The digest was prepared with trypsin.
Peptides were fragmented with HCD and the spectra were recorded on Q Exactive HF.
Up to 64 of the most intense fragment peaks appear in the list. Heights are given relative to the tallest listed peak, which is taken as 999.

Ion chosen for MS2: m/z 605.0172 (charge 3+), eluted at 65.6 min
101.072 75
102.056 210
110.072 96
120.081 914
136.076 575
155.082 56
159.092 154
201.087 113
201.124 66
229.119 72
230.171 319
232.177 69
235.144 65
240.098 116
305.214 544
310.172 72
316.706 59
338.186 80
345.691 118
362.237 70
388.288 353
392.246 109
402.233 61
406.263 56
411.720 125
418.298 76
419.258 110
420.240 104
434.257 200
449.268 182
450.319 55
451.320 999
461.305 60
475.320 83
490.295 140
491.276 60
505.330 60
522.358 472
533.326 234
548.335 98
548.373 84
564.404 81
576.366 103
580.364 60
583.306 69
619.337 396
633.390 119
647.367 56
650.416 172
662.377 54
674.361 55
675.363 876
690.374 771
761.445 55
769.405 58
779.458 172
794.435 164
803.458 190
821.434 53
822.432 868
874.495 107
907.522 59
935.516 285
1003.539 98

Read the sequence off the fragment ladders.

The precursor ion at m/z 605.0172 carries charge 3+, so its neutral mass is 1812.030 Da.

Start at 19.018 (water plus a proton) and follow the y series from the C-terminus:
y1 451.320: +432.302 = K(+304.21)
y2 522.358: +71.038 = A
y3 650.416: +128.058 = Q
y4 779.458: +129.042 = E
Going from the last y ion to the whole peptide (MH+): 1033.58 = an unresolved gap

b-ion ladder, read starting at the N-terminus, from a single proton (1.007):
b1 392.246: +391.239 = S with the terminal +304.21
b2 449.268: +57.022 = G
b4 675.363: +226.095 = possibly E + P (order not shown)
b5 822.432: +147.069 = F
b6 935.516: +113.084 = L/I

Across the two ladders, b 935.516 to the complement of y 779.458: 99.07 = V

That gives (+304.21)-SG<gap 226.095>FLVEQAK(+304.21); these steps do not settle the rest. L is written for L/I.

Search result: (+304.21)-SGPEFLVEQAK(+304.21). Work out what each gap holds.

226.095 Da is PE, whose residues add up to 226.095.
Its calculated mass is 1812.028 Da, and the precursor gives 1812.030.

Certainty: almost certain
Ions assigned: 451.320 = y1, 522.358 = y2, 650.416 = y3, 779.458 = y4, 392.246 = b1, 449.268 = b2, 675.363 = b4, 822.432 = b5, 935.516 = b6, 505.330 = y2-NH3, 633.390 = y3-NH3, 761.445 = y4-H2O, 647.367 = a4, 794.435 = a5, 907.522 = a6, 155.082 = internal GP, 201.124 = internal VE-CO, 229.119 = internal VE, 101.072 = Q immonium, 102.056 = E immonium, 120.081 = F immonium, 305.214 = tag ion